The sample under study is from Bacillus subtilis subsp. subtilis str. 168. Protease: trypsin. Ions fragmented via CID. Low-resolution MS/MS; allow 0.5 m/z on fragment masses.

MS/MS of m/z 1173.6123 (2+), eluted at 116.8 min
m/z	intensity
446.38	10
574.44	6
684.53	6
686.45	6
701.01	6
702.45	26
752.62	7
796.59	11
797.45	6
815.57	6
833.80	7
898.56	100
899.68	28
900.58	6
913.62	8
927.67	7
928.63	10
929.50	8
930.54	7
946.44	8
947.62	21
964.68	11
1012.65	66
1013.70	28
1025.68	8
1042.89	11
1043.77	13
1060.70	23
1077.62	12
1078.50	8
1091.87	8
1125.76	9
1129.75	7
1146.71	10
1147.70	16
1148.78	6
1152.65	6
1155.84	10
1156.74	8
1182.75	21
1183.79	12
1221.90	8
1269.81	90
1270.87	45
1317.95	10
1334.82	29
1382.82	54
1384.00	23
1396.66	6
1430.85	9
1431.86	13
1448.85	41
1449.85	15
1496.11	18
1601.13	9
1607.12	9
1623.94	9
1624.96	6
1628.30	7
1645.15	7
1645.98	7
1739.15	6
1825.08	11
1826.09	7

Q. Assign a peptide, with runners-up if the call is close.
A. MNYISNQLLSGLNPVQQEAVK (high, 99%)

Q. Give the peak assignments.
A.
446.38  y4
574.44  y5
702.45  y6
898.56  y8
1012.65  y9
1125.76  y10
1182.75  y11
1269.81  y12
1382.82  y13
1496.11  y14
1623.94  y15
1825.08  y17
964.68  b8
1077.62  b9
1334.82  b12
1448.85  b13
684.53  y6-H2O
946.44  b8-H2O
947.62  b8-NH3
1060.70  b9-NH3
1146.71  b10-H2O
1147.70  b10-NH3
1430.85  b13-H2O
1431.86  b13-NH3
899.68  y8 isotope
1013.70  y9 isotope
1078.50  b9 isotope
1148.78  b10-NH3 isotope
1183.79  y11 isotope
1270.87  y12 isotope
1384.00  y13 isotope
1449.85  b13 isotope
1624.96  y15 isotope
1826.09  y17 isotope

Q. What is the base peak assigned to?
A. mz=898.56; ion=y8; description=the last 8 residues (PVQQEAVK), charge 1+